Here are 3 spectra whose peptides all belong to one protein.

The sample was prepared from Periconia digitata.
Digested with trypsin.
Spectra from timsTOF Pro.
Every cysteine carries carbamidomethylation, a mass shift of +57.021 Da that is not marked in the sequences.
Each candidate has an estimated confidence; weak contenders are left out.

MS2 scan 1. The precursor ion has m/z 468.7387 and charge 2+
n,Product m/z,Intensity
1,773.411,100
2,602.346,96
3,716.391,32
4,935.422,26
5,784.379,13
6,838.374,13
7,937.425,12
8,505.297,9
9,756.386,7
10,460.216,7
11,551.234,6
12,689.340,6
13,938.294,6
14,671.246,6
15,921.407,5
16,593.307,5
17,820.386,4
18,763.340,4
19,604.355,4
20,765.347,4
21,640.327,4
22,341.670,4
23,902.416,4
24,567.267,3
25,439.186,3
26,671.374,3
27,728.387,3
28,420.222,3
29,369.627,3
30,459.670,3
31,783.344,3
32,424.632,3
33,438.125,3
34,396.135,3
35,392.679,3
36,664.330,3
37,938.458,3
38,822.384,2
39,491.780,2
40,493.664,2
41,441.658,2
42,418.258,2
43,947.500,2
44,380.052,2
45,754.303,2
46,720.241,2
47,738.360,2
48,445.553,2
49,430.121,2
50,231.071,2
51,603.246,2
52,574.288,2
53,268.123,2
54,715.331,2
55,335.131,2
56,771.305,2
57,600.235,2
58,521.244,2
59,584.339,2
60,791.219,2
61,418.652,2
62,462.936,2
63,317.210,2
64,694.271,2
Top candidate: YGNPSTLGK
Assignment confidence: 0.99
Close rivals: -
Annotated peaks: 317.210 (y3), 418.258 (y4), 505.297 (y5), 602.346 (y6), 716.391 (y7), 773.411 (y8), 335.131 (b3), 584.339 (y6-H2O), 756.386 (y8-NH3), 603.246 (b6-NH3), 715.331 (b7-H2O)

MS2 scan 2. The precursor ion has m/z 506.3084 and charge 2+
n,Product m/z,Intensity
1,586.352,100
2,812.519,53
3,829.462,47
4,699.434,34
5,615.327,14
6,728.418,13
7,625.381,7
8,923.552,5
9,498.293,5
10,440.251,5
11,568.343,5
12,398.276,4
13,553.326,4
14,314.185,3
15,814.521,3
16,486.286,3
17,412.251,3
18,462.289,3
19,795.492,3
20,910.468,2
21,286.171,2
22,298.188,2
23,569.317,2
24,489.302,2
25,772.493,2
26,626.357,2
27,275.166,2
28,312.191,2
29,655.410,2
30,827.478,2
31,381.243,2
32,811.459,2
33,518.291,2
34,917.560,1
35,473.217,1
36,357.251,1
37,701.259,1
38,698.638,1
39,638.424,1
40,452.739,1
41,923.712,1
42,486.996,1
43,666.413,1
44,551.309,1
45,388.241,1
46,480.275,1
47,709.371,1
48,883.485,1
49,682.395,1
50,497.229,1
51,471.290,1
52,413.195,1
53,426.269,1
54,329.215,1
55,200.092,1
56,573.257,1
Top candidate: AQLIPTLQK
Assignment confidence: 0.99
Close rivals: -
Annotated peaks: 275.166 (y2), 489.302 (y4), 586.352 (y5), 699.434 (y6), 812.519 (y7), 426.269 (b4), 471.290 (y4-H2O), 568.343 (y5-H2O), 795.492 (y7-NH3), 923.552 (y8-NH3), 398.276 (a4), 312.191 (int(IPT)), 440.251 (int(PTLQ))
Likely co-fragmented peptide: AITLEEPLK, 2+, precursor 507.29. Ions: 486.286 (y4), 615.327 (y5), 728.418 (y6), 829.462 (y7)

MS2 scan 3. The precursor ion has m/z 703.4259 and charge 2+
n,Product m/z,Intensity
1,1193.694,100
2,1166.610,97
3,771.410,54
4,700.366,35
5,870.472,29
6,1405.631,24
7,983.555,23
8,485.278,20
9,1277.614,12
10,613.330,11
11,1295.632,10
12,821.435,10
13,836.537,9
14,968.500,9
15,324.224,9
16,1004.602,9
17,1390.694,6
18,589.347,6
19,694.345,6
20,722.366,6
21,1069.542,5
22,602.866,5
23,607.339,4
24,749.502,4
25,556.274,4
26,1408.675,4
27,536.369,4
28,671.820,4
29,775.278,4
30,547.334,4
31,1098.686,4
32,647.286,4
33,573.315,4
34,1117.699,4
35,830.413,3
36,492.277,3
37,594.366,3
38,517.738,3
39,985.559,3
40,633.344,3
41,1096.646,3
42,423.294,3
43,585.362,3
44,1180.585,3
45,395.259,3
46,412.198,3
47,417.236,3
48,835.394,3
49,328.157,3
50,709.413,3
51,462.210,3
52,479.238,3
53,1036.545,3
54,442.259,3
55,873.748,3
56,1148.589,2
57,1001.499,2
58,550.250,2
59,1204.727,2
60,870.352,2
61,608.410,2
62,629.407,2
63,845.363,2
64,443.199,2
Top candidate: LVPILVASQPNVR
Assignment confidence: 0.99
Close rivals: -
Annotated peaks: 485.278 (y4), 613.330 (y5), 700.366 (y6), 771.410 (y7), 870.472 (y8), 983.555 (y9), 492.277 (y9²⁺), 1096.646 (y10), 1193.694 (y11), 423.294 (b4), 536.369 (b5), 324.224 (int(PIL))

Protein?
Importin N-terminal domain-containing protein (PDIGIT_LOCUS13461, A0A9W4USR1).

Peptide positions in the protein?
LVPILVASQPNVR (93-105), AQLIPTLQK (106-114), YGNPSTLGK (273-281).

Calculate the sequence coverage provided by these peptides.
31 of 1050 residues covered (3%).